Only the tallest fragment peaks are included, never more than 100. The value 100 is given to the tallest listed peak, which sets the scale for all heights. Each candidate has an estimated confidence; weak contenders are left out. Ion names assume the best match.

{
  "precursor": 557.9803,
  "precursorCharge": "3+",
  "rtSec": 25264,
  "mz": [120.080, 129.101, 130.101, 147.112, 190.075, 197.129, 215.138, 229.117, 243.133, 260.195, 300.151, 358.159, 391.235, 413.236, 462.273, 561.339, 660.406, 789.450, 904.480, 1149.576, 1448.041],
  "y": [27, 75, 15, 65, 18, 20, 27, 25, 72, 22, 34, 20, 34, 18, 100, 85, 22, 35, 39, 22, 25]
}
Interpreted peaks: y1 at 147.112 | y2 at 260.195 | y3 at 391.235 | y4 at 462.273 | y5 at 561.339 | y6 at 660.406 | y7 at 789.450 | y8 at 904.480 | b2 at 243.133 | b3 at 300.151 | b4 at 413.236 | y1-H2O at 129.101 | a2 at 215.138 | internal-LD at 229.117 | internal-ELD at 358.159
Suggested sequence: IEGLLELDEVVAMLK
Match confidence: 0.99
Alternative assignments: none close
Modifications: none
Calculated monoisotopic mass: 1670.9165 Da
Precursor error: +1.6 ppm
Matched intensity: 84%
Backbone bonds with an ion: 11 of 14
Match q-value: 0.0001
Measured neutral mass: 1670.919 Da
Order not fixed by the main ion series: I1-E2, L5-L7

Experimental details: The sample was taken from Trichoplax sp. H2. Sample conditions: material: whole animals. Protease used: trypsin. Spectra from Q Exactive, fragmentation method HCD.